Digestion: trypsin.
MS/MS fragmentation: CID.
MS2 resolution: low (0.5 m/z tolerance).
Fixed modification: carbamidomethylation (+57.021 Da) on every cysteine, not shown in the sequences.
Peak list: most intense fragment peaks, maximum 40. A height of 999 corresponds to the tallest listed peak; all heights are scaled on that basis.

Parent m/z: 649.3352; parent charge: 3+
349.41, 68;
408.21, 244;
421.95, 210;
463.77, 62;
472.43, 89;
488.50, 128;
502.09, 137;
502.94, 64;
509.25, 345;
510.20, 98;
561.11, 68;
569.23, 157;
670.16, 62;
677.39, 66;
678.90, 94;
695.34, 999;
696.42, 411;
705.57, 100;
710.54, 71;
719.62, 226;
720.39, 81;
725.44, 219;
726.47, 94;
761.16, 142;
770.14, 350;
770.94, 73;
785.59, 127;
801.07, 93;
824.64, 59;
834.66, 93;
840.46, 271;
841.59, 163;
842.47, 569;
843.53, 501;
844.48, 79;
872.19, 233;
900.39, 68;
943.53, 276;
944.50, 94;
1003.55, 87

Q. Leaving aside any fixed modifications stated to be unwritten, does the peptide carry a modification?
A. No reportable modification.

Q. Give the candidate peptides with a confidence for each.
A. LRLADGVDYTFWTFGGK
Certainty: near certain, 99%
Lower-ranked matches: none found

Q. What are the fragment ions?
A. y4 at 408.21, y5 at 509.25, y6 at 695.34, y7 at 842.47, y7^2 at 421.95, y8 at 943.53, y8^2 at 472.43, b5 at 569.23, b7 at 725.44, b8 at 840.46, b9 at 1003.55, b12^2 at 719.62, b13^2 at 770.14, b15^2 at 872.19, b16^2 at 900.39, y6-H2O at 677.39, b12-H2O^2 at 710.54, b14-H2O^2 at 834.66, y5 iso1 at 510.20, y6 iso1 at 696.42, b7 iso1 at 726.47, b8 iso1 at 841.59, y8 iso1 at 944.50

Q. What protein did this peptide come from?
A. Copper-containing nitrite reductase (B9G79_06270, A0A1Z3N6X4, Bdellovibrio bacteriovorus), residues 65 to 81.

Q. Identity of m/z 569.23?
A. What appears at m/z 569.23 is b5, namely the first 5 residues (LRLAD), charge 1+.

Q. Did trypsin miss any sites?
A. 1: after R2.